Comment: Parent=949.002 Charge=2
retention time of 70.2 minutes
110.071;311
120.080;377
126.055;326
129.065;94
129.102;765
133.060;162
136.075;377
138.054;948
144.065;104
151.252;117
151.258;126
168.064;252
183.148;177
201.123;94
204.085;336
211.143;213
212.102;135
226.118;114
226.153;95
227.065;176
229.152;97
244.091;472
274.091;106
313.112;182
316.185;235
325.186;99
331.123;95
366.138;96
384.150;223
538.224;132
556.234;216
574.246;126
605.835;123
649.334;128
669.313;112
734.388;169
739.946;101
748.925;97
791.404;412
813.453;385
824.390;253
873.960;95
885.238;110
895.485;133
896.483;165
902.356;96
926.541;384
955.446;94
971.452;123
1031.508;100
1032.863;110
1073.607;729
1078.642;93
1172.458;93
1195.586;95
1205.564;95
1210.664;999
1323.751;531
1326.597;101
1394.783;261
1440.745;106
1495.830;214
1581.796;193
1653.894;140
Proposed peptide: DQSATALHFLGRVANPLS, probability 99%
Formula: C83H133N25O26 | Matched intensity: 59% | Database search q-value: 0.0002 | Protein match: Angiotensinogen (AGT, P01019) | Residues: 457-474 | Protein's organism: Homo sapiens | Measured neutral mass: 1895.989 Da
Interpreted peaks: 316.185 [y3]; 813.453 [y8]; 926.541 [y9]; 1073.607 [y10]; 1210.664 [y11]; 605.835 [y11 2+]; 1323.751 [y12]; 1394.783 [y13]; 1495.830 [y14]; 1653.894 [y16]; 244.091 [b2]; 331.123 [b3]; 574.246 [b6]; 824.390 [b8]; 971.452 [b9]; 649.334 [b12 2+]; 734.388 [b14 2+]; 1581.796 [b15]; 791.404 [b15 2+]; 896.483 [b17 2+]; 201.123 [y2-H2O]; 227.065 [b2-NH3]; 313.112 [b3-H2O]; 384.150 [b4-H2O]; 556.234 [b6-H2O]; 669.313 [b7-H2O]; 183.148 [int. PL-CO]; 211.143 [int. PL]; 212.102 [int. NP]; 325.186 [int. NPL]; 110.071 [H immonium]; 120.080 [F immonium]

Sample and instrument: Source species: Homo sapiens. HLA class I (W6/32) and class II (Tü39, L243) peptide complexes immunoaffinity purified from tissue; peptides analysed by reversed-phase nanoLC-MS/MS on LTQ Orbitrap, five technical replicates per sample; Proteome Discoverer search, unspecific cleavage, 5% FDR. The sample: material: tumor tissue; clinical group: clear cell renal cell carcinoma; extract: HLA class II peptides (Tü39 and L243 immunoprecipitation). These peptides were analyzed without prior protease digestion. The fragmentation method was HCD, and the measurements were made on LTQ Orbitrap.